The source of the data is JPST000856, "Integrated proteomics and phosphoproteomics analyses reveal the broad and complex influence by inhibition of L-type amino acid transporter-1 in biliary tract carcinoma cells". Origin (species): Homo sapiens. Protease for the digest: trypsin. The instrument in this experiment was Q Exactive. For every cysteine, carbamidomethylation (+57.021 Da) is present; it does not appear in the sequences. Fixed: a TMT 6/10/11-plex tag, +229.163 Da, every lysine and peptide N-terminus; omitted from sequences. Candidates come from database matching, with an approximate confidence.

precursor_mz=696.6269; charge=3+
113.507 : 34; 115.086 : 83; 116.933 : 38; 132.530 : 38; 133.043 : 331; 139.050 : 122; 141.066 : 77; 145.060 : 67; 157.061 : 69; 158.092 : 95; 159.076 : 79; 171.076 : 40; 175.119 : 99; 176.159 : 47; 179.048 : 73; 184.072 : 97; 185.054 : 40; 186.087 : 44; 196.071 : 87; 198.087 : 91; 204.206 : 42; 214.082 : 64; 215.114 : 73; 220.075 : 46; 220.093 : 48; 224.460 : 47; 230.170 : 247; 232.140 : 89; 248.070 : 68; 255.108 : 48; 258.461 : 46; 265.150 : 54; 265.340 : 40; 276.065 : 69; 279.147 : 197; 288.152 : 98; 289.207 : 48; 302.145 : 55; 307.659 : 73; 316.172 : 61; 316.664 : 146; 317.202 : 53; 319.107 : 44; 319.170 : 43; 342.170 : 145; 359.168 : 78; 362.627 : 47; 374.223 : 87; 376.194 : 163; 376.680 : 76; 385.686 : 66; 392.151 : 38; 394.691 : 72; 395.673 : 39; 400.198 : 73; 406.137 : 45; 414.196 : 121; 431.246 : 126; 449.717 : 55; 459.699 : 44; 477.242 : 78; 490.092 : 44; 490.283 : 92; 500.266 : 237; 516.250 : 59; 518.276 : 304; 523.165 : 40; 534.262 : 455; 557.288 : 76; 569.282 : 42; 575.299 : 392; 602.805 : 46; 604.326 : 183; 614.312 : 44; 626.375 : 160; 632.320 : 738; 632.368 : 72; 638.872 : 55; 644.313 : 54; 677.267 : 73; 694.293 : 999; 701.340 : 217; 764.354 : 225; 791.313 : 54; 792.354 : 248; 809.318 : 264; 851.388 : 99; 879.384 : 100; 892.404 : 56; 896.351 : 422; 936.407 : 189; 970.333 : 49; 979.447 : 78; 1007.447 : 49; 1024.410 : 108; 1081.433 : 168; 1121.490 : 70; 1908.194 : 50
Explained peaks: 175.119 = y1, 232.140 = y2, 319.170 = y3, 376.194 = y4, 477.242 = y5, 534.262 = y6, 694.293 = y7, 809.318 = y8, 896.351 = y9, 1024.410 = y11, 1081.433 = y12, 317.202 = b1, 374.223 = b2, 431.246 = b3, 518.276 = b4, 575.299 = b5, 632.320 = b6, 792.354 = b7, 879.384 = b8, 936.407 = b9, 1007.447 = b10, 1121.490 = b12, 158.092 = y1-NH3, 215.114 = y2-NH3, 302.145 = y3-NH3, 359.168 = y4-NH3, 516.250 = y6-H2O, 677.267 = y7-NH3, 791.313 = y8-H2O, 500.266 = b4-H2O, 557.288 = b5-H2O, 614.312 = b6-H2O, 289.207 = a1, 490.283 = a4, 604.326 = a6, 764.354 = a7, 851.388 = a8, 979.447 = a10, 141.066 = internal-AS-H2O, 145.060 = internal-GS, 159.076 = internal-AS, 186.087 = internal-GAG, 220.075 = internal-CS-CO, 248.070 = internal-CS, 276.065 = internal-N(+0.98)C, 319.107 = internal-CGT, 133.043 = imm C(cam), 230.170 = tag ion
Best hit: SGGSGGCSGAGGASN(+0.98)CGTGSGR - 99%
Mods: deamidation on N15
Formula: C73[13C]4H127N28[15N]O35S2
Calculated monoisotopic mass: 2086.8595 Da
Intensity explained: 69%
Cleavages seen: 21 of 21
Source protein: Signal peptidase complex subunit 2 (SPCS2, Q15005)
Residues: 11-32
Measured neutral mass: 2086.859 Da
Order taken from the database: none